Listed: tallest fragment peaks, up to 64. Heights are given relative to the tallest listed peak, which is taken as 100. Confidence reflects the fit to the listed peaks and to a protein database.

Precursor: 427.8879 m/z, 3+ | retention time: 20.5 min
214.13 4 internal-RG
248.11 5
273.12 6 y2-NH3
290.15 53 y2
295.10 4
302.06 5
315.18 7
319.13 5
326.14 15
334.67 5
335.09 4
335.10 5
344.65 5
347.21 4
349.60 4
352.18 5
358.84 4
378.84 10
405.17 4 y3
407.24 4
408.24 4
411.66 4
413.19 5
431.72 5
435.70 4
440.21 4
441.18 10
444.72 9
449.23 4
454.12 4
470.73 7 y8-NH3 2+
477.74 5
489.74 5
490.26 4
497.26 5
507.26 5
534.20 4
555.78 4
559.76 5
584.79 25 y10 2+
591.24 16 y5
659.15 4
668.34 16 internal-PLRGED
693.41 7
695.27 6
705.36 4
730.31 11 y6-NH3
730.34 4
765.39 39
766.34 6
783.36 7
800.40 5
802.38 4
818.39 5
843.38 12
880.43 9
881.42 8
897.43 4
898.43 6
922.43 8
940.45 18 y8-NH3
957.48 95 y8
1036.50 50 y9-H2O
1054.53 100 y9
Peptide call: LNPPLRGEDDR [high, 99%]
PTMs: none
Error: -4.2 ppm
Cleavages seen: 6 of 10
Protein's organism: Caulobacter vibrioides
Neutral mass: 1280.642 Da
Order taken from the database: P4-R6, G7-E8, D10-R11

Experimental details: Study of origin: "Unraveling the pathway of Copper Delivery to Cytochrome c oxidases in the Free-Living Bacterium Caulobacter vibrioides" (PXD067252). Source species: Caulobacter vibrioides NA1000. The digest was prepared with trypsin. Data acquired on timsTOF Pro.